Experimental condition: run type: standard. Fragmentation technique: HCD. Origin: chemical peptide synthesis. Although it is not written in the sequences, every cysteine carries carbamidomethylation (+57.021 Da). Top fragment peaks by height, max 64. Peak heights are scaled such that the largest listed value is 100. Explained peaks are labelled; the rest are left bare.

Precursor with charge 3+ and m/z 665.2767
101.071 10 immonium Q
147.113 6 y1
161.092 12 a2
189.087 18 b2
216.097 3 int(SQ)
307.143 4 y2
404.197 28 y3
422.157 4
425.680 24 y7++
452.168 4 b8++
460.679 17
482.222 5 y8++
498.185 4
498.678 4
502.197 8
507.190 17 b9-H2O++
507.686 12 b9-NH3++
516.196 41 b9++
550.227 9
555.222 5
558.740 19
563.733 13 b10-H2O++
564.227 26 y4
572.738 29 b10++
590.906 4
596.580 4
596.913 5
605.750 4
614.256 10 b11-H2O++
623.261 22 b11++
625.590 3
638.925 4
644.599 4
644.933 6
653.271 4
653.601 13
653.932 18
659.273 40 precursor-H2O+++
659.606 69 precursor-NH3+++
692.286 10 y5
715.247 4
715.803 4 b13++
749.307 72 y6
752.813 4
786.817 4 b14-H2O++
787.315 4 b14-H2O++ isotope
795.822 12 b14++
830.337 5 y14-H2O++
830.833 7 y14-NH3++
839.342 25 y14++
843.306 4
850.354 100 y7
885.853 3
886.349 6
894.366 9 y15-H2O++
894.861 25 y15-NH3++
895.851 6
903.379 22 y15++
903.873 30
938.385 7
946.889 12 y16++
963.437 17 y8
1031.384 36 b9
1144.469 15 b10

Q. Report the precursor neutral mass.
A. 1992.808 Da, which is the difference m/z − 1.00728 multiplied by 3.

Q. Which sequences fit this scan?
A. TSQSSHCDQLTGQCPCK (confidence 0.99)